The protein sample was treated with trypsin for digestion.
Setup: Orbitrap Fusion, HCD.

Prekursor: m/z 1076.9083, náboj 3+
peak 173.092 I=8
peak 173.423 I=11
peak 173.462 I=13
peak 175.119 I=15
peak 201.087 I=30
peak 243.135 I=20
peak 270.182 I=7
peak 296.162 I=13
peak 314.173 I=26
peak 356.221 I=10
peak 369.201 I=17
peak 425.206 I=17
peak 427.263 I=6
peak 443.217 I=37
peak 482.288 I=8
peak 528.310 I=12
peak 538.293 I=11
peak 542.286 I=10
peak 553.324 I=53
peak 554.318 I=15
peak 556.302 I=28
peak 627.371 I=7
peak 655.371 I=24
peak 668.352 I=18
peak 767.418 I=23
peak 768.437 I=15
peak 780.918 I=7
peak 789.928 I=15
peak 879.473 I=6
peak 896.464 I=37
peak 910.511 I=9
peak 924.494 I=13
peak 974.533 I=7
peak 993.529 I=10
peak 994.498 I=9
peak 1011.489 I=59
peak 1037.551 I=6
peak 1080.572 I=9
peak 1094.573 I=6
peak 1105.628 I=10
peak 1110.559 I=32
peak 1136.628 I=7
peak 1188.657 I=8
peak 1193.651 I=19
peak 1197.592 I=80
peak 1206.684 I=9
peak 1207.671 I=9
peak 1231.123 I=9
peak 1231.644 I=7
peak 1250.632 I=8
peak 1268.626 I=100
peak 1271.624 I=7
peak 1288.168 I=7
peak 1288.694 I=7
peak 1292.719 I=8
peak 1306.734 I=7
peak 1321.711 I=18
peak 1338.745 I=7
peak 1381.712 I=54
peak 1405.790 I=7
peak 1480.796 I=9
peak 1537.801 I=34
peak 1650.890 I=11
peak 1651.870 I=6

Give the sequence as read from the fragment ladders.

A neutral mass of 3227.703 Da follows from the precursor at m/z 1076.9083 with charge 3+.

Start at 19.018 (water plus a proton) and follow the y series from the C-terminus:
y1 175.119: +156.101 = R
y3 369.201: +194.082 = a mass that would fit G + H
y4 482.288: +113.087 = L/I
y5 553.324: +71.036 = A
y6 668.352: +115.028 = D
y7 767.418: +99.066 = V
y8 896.464: +129.046 = E
y9 1011.489: +115.025 = D
y10 1110.559: +99.070 = V
y11 1197.592: +87.033 = S
y12 1268.626: +71.034 = A
y13 1381.712: +113.086 = L/I
y14 1480.796: +99.084 = V
y15 1537.801: +57.005 = G
y16 1650.890: +113.089 = L/I
Remaining mass between the last y ion and MH+: 1577.82 = a gap, left open

b series from the N-terminal end, starting value H+ (1.007):
b2 201.087: +200.080 = a mass that would fit A + E
b3 314.173: +113.086 = L/I
b4 443.217: +129.044 = E
b5 556.302: +113.085 = L/I
b6 655.371: +99.069 = V
b ion 1105.628: +450.257 = a gap, left open
b ion 1206.684: +101.056 = T
b ion 1321.711: +115.027 = D

From b 1321.711, y 1650.890 and the neutral mass: 257.12 = a mass that would fit A + W, or E + Q

That gives <200.080>LELV<450.257>TD<257.12>LGVLASVDEVDAL<194.082>R; these steps do not settle the rest. L = Leu or Ile.

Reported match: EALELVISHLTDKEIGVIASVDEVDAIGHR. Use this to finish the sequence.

- EA: calculated 200.080, observed 200.080
- ISHL: calculated 450.259, observed 450.257
- KE: calculated 257.138, observed 257.12
- GH: calculated 194.080, observed 194.082
Its calculated mass is 3227.704 Da, and the precursor gives 3227.703.

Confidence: high
What each peak is: 173.092 = a2, 175.119 = y1, 201.087 = b2, 243.135 = internal LE, 270.182 = internal IGV, 296.162 = b3-H2O, 314.173 = b3, 356.221 = internal LEL, 369.201 = y3, 425.206 = b4-H2O, 443.217 = b4, 482.288 = y4, 538.293 = b5-H2O, 553.324 = y5, 556.302 = b5, 627.371 = a6, 655.371 = b6, 668.352 = y6, 767.418 = y7, 780.918 = b14-H2O²⁺, 789.928 = b14²⁺, 896.464 = y8, 974.533 = b9-H2O, 1011.489 = y9, 1105.628 = b10, 1110.559 = y10, 1188.657 = b11-H2O, 1197.592 = y11, 1206.684 = b11, 1231.644 = b23²⁺, 1250.632 = y12-H2O, 1268.626 = y12, 1321.711 = b12, 1381.712 = y13, 1480.796 = y14, 1537.801 = y15, 1650.890 = y16